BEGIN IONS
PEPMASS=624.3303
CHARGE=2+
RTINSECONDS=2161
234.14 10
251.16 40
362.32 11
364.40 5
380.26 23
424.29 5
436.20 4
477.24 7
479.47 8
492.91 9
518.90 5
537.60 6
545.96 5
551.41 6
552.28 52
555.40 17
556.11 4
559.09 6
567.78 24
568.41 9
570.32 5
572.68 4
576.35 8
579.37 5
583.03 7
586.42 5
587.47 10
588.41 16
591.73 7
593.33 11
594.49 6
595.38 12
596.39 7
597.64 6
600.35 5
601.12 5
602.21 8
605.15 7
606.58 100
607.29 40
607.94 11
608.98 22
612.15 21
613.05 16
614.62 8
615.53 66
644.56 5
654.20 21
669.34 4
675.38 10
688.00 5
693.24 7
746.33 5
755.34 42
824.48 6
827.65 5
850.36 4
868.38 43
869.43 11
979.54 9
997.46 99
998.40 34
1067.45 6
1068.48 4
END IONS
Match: LHELTVMQDR[Label:13C(6)]
How sure: 0.99
PTMs: a heavy SILAC label on R10; Formula: C46[13C]6H88N16O17S; Monoisotopic mass: 1246.6435 Da; Bonds covered: 8 of 9; Protein match: Kinesin-1 heavy chain (Kif5b, Q61768); Location: 765-774; Measured neutral mass: 1246.646 Da; Residues whose order the peaks leave open: Q8-D9
Interpreted peaks: 251.16 (b_2+), 362.32 (b_3-H2O+), 380.26 (b_3+), 424.29 (y_3+), 555.40 (y_4+), 567.78 (y_9++), 576.35 (b_5-H2O+), 615.53 (precursor-H2O++), 654.20 (y_5+), 675.38 (b_6-H2O+), 693.24 (b_6+), 755.34 (y_6+), 824.48 (b_7+), 850.36 (y_7-H2O+), 868.38 (y_7+), 869.43 (y_7+ isotope), 979.54 (y_8-H2O+), 997.46 (y_8+), 998.40 (y_8+ isotope), 1067.45 (b_9+), 1068.48 (b_9+ isotope)

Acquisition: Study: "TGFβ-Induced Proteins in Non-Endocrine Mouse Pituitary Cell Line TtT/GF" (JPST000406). The sample under study is from Mus musculus. Recorded for this sample: strain: TtT/GF; material: cultured cells; silac mix: vehicle (light) and TGFβ (heavy); fraction: fraction 8. The digestion used trypsin. Analysis was carried out on LTQ Orbitrap. Fragments were measured at unit resolution, so match them within 0.5 m/z.